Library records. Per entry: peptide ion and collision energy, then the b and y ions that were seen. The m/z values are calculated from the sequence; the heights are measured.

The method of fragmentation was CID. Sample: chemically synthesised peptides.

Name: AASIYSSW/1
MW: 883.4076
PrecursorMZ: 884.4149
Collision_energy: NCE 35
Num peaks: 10
292.129 17 y2
343.198 7 b4
379.161 6 y3
506.261 78 b5
542.225 98 y4
593.293 61 b6
655.309 31 y5
680.325 100 b7
742.341 33 y6
813.378 6 y7

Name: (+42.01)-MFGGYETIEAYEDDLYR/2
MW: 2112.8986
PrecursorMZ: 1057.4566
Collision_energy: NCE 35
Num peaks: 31
321.127 1 b2
338.182 8 y2
378.148 2 b3
435.170 10 b4
451.266 7 y3
566.293 10 y4
598.233 14 b5
681.320 27 y5
727.276 9 b6
810.363 88 y6
828.323 15 b7
840.375 2 y13++
868.886 3 y14++
897.397 11 y15++
941.407 19 b8
970.931 36 y16++
973.426 75 y7
1044.463 38 y8
1070.450 17 b9
1141.487 42 b10
1173.506 100 y9
1286.590 13 y10
1304.550 31 b11
1387.638 13 y11
1433.593 8 b12
1516.680 7 y12
1548.620 2 b13
1663.647 3 b14
1776.731 10 b15
1939.794 12 b16
1940.855 10 y16

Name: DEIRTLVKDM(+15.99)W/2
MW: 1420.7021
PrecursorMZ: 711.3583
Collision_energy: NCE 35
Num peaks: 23
205.097 1 y1
245.077 2 b2
352.133 15 y2
404.207 2 y6++
414.235 2 b7++
467.159 10 y3
478.282 2 b8++
514.262 10 b4
532.781 5 y8++
535.796 31 b9++
589.324 100 y9++
595.254 39 y4
609.313 31 b10++
615.310 5 b5
653.845 56 y10++
694.323 19 y5
728.394 21 b6
807.407 3 y6
827.462 86 b7
908.455 6 y7
955.557 57 b8
1064.556 2 y8
1070.584 36 b9

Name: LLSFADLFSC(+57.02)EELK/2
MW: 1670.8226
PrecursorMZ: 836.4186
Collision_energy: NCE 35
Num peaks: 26
260.197 3 y2
314.207 3 b3
389.239 4 y3
461.276 1 b4
518.282 8 y4
532.313 6 b5
606.284 1 y10++
647.340 13 b6
678.313 28 y5
679.818 8 y11++
723.334 31 y12++
760.424 21 b7
765.345 100 y6
779.877 5 y13++
907.492 20 b8
912.413 100 y7
994.524 7 b9
1025.497 30 y8
1140.524 58 y9
1154.555 3 b10
1211.561 35 y10
1283.598 4 b11
1358.630 13 y11
1412.640 7 b12
1445.662 29 y12
1525.724 7 b13

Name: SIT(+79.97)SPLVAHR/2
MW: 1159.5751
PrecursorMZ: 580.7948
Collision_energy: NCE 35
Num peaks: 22
175.119 6 y1
201.123 10 b2
298.187 2 y5++
312.178 15 y2
346.714 10 y6++
382.137 18 b3
383.215 65 y3
390.230 10 y7++
469.169 4 b4
480.737 17 y8++
482.283 22 y4
493.739 4 b9++
537.279 5 y9++
566.222 4 b5
595.367 8 y5
679.306 5 b6
692.420 100 y6
778.375 6 b7
779.452 50 y7
849.412 1 b8
960.466 8 y8
986.471 4 b9

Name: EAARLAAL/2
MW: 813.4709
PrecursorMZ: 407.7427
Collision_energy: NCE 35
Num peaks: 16
132.102 59 y1
201.087 10 b2
203.139 100 y2
272.124 5 b3
274.176 13 y3
306.677 10 b6++
307.703 5 y6++
342.195 15 b7++
343.221 15 y7++
387.260 36 y4
428.225 5 b4
541.309 5 b5
543.361 8 y5
612.346 18 b6
614.398 10 y6
683.383 18 b7

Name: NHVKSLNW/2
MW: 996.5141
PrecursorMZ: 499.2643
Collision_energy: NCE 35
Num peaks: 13
205.097 27 y1
252.109 73 b2
283.656 3 b5++
319.140 17 y2
351.178 37 b3
397.219 23 b7++
432.224 3 y3
442.243 53 y7++
479.272 7 b4
647.351 50 y5
679.389 17 b6
746.420 100 y6
793.432 33 b7

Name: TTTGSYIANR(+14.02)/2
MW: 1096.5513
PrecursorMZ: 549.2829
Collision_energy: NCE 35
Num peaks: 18
189.135 5 y1
203.103 19 b2
303.178 21 y2
304.150 4 b3
361.172 5 b4
369.201 2 y6++
374.215 57 y3
448.204 100 b5
487.299 55 y4
498.759 11 y9++
611.267 12 b6
650.362 43 y5
724.351 13 b7
737.394 25 y6
794.416 43 y7
795.388 21 b8
895.463 99 y8
909.431 3 b9

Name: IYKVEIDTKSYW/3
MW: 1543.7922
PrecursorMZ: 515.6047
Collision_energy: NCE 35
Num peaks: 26
205.097 10 y1
277.155 6 b2
292.147 3 y4++
317.184 1 b5++
342.671 3 y5++
368.160 2 y2
373.726 7 b6++
400.185 4 y6++
431.239 11 b7++
455.193 1 y3
456.727 2 y7++
481.763 3 b8++
504.318 4 b4
570.782 1 y9++
583.287 5 y4
589.327 3 b10++
633.361 10 b5
634.830 45 y10++
670.858 24 b11++
684.335 12 y5
716.361 100 y11++
746.445 4 b6
799.362 13 y6
861.472 2 b7
912.446 2 y7
1140.557 1 y9

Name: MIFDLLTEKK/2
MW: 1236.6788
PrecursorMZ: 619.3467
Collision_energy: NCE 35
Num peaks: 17
245.132 21 b2
275.208 17 y2
366.237 2 y6++
392.200 4 b3
404.250 3 y3
497.284 43 y8++
505.298 19 y4
507.227 18 b4
553.826 14 y9++
731.466 35 y6
733.395 9 b6
834.443 2 b7
846.493 23 y7
963.486 10 b8
993.562 100 y8
1091.581 2 b9
1106.646 6 y9

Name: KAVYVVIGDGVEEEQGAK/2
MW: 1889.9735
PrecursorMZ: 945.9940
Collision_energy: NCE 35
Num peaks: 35
299.208 2 b3
403.230 5 y4
462.271 6 b4
532.273 7 y5
561.340 19 b5
615.840 2 b12++
660.408 26 b6
661.315 11 y6
715.362 2 y14++
773.492 57 b7
790.358 16 y7
796.894 2 y15++
808.912 4 b15++
830.513 15 b8
837.423 3 b16++
846.428 2 y16++
872.941 4 b17++
881.947 14 y17++
889.426 6 y8
1002.562 3 b10
1061.475 23 y10
1101.630 11 b11
1118.496 100 y11
1230.673 7 b12
1231.580 62 y12
1330.649 51 y13
1359.715 5 b13
1429.717 18 y14
1488.758 6 b14
1592.780 11 y15
1616.817 5 b15
1673.838 1 b16
1691.849 3 y16
1744.875 3 b17
1762.886 5 y17